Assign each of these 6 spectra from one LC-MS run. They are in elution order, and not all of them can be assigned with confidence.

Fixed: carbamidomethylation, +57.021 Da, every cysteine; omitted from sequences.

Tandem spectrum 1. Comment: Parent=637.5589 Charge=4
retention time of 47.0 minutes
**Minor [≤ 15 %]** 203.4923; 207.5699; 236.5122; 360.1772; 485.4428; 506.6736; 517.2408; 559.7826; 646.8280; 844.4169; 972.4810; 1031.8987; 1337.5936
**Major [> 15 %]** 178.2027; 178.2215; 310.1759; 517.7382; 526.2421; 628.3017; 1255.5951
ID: EDKIHNAENIQPGEQK[+114.0429]YEYK, 90%
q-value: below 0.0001
Fragment assignments:
310.1759 → y2
844.4169 → y5
972.4810 → y6
1255.5951 → y9
628.3017 → y9++
526.2421 → b9++
360.1772 → b6-H2O++
517.2408 → b9-H2O++
517.7382 → b9-NH3++

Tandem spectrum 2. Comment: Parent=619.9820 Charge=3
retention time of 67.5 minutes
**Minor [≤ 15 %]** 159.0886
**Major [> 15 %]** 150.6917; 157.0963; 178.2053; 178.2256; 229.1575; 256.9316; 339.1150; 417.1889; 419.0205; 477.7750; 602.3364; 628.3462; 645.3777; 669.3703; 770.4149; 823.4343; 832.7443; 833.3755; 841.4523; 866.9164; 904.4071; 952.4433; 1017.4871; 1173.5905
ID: K[+114.0429]CMLDAALATLNTHGK, 90%
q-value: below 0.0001
Fragment assignments:
669.3703 → y6
770.4149 → y7
841.4523 → y8
477.7750 → y9++
833.3755 → b6
417.1889 → b6++
904.4071 → b7
1017.4871 → b8
823.4343 → y8-H2O

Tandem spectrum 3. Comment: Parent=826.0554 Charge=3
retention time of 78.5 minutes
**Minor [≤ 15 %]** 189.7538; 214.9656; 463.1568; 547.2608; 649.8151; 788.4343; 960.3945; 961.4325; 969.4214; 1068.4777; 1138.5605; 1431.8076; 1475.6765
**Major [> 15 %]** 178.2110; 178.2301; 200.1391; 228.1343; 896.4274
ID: NLLTVTSSDEMM[+15.9949]K[+114.0429]SYVAWDR, 45% / NLLTVTSSDEM[+15.9949]MK[+114.0429]SYVAWDR, 45%
Positional isomers that this scan does not fully resolve.
Fragment assignments, assuming the first:
547.2608 → y4
896.4274 → y7
1138.5605 → y8
1068.4777 → y17++
228.1343 → b2
200.1391 → a2

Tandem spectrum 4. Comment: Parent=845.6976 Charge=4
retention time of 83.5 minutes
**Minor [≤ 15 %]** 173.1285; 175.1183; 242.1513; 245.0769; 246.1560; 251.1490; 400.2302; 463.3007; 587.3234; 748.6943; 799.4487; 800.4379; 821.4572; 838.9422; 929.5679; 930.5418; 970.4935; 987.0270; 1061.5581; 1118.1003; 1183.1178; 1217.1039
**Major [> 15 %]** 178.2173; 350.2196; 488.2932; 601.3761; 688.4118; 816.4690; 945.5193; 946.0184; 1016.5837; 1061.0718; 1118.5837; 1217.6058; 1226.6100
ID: LVHILNMVTGTIHTYPVTEDESLQSLK[+114.0429]AR, 90%
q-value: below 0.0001
Fragment assignments:
175.1183 → y1
246.1560 → y2
488.2932 → y3
601.3761 → y4
688.4118 → y5
816.4690 → y6
929.5679 → y7
1016.5837 → y8
350.2196 → b3
463.3007 → b4
821.4572 → b7
945.5193 → b17++
799.4487 → y6-NH3
400.2302 → y6-NH3++
838.9422 → b15-NH3++
987.0270 → b18-H2O++
1217.1039 → b22-H2O++
1217.6058 → b22-NH3++
242.1513 → int. LQ
245.0769 → int. ED
251.1490 → int. HI
946.0184 → b17++ M+1

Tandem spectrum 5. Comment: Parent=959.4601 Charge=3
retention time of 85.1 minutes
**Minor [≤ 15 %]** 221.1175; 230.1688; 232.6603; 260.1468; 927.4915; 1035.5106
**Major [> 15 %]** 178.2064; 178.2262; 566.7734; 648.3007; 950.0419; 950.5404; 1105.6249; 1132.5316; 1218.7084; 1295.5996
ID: EEFYTK[+114.0429]AESLIGVYPEQGDCVISK, 60%
Fragment assignments:
1132.5316 → y10
566.7734 → y10++
1295.5996 → y11
648.3007 → y11++

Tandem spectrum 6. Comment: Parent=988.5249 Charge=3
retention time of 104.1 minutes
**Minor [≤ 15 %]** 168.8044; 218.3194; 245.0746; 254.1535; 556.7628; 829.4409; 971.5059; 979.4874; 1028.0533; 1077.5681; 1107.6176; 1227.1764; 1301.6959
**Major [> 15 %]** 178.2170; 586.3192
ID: YTVFGK[+114.0429]VIDGLETLDELEKLPVNEK, 60%
Fragment assignments:
586.3192 → y5
971.5059 → y17++
1028.0533 → y18++
1077.5681 → y19++
1227.1764 → y21++

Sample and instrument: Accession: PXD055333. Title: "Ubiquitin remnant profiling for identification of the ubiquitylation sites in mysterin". This sample is of Homo sapiens origin. Experimental condition: strain: HEK293T; material: cells; genotype: mysterin RING finger mutant (H4014N) overexpression; extract: K-ε-GG ubiquitin remnant peptide enrichment. Proteins were proteolysed with trypsin. Measured on Orbitrap Fusion Lumos (HCD).